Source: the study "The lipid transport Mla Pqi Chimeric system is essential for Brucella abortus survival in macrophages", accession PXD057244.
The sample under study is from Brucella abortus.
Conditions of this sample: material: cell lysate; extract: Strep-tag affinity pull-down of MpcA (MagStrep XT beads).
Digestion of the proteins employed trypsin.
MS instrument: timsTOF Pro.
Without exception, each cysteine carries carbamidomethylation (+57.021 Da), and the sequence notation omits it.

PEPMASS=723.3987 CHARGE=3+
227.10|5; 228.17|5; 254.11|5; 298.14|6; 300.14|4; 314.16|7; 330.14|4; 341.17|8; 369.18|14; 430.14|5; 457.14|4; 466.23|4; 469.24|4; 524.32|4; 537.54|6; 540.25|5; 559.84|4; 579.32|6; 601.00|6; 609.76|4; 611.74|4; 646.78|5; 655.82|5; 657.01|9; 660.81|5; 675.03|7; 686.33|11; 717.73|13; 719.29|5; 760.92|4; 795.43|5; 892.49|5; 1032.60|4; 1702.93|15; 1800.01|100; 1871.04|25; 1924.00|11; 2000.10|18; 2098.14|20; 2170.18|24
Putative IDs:
1. APEAPLAEEAAAPRPEPVKPK [highly likely, 90%]
PTMs: none
Molecular formula: C97H158N26O30
Calculated mass: 2167.1637 Da
Intensity explained: 54%
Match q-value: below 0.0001
Organism: Brucella abortus
Residues the ladder does not order: A1-P2, A7-A11, P13-K21
Fragment assignments:
227.10|5 unknown; 228.17|5 int(VK); 254.11|5 unknown; 298.14|6 b3+; 300.14|4 unknown; 314.16|7 unknown; 330.14|4 unknown; 341.17|8 unknown; 369.18|14 b4+; 430.14|5 unknown; 457.14|4 unknown; 466.23|4 b5+; 469.24|4 unknown; 524.32|4 y9++; 537.54|6 unknown; 540.25|5 unknown; 559.84|4 y10++; 579.32|6 b6+; 601.00|6 unknown; 609.76|4 unknown; 611.74|4 unknown; 646.78|5 unknown; 655.82|5 unknown; 657.01|9 unknown; 660.81|5 unknown; 675.03|7 unknown; 686.33|11 unknown; 717.73|13 p-NH3+++; 719.29|5 unknown; 760.92|4 unknown; 795.43|5 y15++; 892.49|5 unknown; 1032.60|4 unknown; 1702.93|15 y16+; 1800.01|100 y17+; 1871.04|25 y18+; 1924.00|11 unknown; 2000.10|18 y19+; 2098.14|20 unknown; 2170.18|24 unknown